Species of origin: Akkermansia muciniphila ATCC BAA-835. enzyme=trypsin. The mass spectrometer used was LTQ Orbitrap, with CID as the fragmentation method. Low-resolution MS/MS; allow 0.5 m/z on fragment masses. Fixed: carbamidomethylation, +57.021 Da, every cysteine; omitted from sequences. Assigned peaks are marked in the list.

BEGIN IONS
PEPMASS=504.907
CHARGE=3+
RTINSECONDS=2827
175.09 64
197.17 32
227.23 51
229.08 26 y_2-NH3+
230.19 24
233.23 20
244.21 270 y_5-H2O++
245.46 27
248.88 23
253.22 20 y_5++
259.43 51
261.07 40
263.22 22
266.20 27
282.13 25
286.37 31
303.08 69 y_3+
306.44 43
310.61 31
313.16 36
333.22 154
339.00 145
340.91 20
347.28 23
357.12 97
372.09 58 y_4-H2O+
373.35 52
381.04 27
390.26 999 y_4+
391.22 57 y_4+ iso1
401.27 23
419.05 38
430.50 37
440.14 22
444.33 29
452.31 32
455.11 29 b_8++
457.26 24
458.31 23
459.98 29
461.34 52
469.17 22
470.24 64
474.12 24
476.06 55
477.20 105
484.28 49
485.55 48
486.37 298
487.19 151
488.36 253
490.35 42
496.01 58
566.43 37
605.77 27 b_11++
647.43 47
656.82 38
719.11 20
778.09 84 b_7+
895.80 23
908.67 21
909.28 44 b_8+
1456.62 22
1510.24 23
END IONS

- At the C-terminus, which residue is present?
  R = arginine.

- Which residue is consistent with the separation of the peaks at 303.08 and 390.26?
  gap=87.18; residue=serine (S); residue mass=87.03

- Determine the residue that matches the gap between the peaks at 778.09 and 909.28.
  The match is methionine (M): gap 131.19, residue mass 131.04.

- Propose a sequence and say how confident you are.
  MASPLFMMVDSGAR
Probability: 99%

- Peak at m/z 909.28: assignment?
  m/z 909.28: b_8+, the first 8 residues (MASPLFMM), charge 1+.

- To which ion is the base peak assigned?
  mz=390.26; ion=y_4+; description=the last 4 residues (SGAR), charge 1+

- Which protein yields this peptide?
  DNA-directed RNA polymerase subunit beta' (rpoC, B2UQY1), residues 720 to 733.

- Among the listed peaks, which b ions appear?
  b7, b8 and b11.